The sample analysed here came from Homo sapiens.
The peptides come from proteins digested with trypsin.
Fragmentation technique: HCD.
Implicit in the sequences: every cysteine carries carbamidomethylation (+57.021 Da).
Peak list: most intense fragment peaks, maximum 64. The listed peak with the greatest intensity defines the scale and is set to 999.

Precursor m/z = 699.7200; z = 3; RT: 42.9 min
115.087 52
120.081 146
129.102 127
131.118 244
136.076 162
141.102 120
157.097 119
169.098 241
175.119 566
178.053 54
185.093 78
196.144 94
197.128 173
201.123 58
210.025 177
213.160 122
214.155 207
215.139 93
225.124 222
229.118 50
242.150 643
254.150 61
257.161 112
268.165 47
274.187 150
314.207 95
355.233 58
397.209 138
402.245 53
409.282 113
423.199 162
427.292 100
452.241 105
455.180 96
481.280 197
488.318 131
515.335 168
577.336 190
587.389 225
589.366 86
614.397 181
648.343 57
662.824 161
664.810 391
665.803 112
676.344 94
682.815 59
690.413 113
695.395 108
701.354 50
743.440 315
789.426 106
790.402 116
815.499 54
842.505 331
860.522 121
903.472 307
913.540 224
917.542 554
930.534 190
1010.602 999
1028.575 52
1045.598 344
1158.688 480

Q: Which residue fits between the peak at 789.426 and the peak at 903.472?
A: The spacing comes out at 114.046. That corresponds to asparagine (N), residue mass 114.043.

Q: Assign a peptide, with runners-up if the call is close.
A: IGN(deam)HPGVLNPSPAVEVLQVR - confident

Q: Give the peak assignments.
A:
- y1, 175.119
- PGV internal, 254.150
- y2-NH3, 257.161
- PAV internal, 268.165
- y2, 274.187
- PAVE internal, 397.209
- y3, 402.245
- b4, 423.199
- b9++, 452.241
- PGVLN internal, 481.280
- y4, 515.335
- y5, 614.397
- a7, 648.343
- b7, 676.344
- y6, 743.440
- b8, 789.426
- y7, 842.505
- b9, 903.472
- y8, 913.540
- y9, 1010.602
Likely interfering peptide: IQLQGGITSITLR, 2+, precursor 700.42. Ions: b2 242.150, b3 355.233, y5 589.366, y6 690.413, y8 860.522, y9 917.542, y10 1045.598, y11 1158.688